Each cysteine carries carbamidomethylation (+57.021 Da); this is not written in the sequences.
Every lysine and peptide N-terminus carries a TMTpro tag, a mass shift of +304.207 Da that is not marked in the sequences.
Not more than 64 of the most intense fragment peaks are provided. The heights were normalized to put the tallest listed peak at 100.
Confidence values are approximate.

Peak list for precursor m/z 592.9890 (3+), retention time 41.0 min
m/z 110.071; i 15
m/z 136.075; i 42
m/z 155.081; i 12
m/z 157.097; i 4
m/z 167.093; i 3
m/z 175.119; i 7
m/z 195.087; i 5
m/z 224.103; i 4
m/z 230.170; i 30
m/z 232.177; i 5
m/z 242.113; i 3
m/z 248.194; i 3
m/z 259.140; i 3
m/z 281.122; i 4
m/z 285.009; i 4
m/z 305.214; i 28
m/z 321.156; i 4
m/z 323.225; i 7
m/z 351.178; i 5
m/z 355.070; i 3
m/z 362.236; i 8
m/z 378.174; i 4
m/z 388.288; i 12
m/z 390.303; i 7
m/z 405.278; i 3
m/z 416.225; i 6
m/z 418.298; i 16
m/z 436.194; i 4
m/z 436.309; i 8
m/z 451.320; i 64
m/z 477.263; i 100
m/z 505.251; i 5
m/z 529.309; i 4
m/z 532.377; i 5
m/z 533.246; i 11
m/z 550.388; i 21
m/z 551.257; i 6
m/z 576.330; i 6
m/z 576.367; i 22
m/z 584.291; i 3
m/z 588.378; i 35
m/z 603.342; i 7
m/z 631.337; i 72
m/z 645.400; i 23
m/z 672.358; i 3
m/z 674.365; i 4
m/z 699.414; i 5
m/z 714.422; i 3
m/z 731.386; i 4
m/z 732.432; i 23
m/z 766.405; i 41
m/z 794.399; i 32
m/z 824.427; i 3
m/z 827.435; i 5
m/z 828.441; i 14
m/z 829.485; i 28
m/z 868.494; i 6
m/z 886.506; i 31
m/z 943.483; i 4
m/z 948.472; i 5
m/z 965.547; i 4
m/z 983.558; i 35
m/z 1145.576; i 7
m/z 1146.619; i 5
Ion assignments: 451.320 [y1] | 588.378 [y2] | 645.400 [y3] | 732.432 [y4] | 829.485 [y5] | 886.506 [y6] | 983.558 [y7] | 1146.619 [y8] | 362.236 [b1] | 477.263 [b2] | 631.337 [b4] | 794.399 [b5] | 948.472 [b7] | 714.422 [y4-H2O] | 868.494 [y6-H2O] | 965.547 [y7-H2O] | 603.342 [a4] | 766.405 [a5] | 155.081 [int PG] | 167.093 [int GH-CO] | 195.087 [int GH] | 224.103 [int GPS-H2O] | 242.113 [int GPS] | 533.246 [int PGPSGH] | 110.071 [imm H] | 136.075 [imm Y] | 305.214 [cleaved tag]
Plausible peptides:
#1 GDPGYPGPSGHK [99%]
Elemental formula: C67[13C]14H123N17[15N]4O23 | Error: -0.0 ppm | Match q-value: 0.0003 | Measured neutral mass: 1775.945 Da

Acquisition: Source organism: Mus musculus. Experimental condition: material: chondrocytes; extract: total protein (unenriched); fraction: 01. The digestion used trypsin. The instrument used was Orbitrap Fusion Lumos.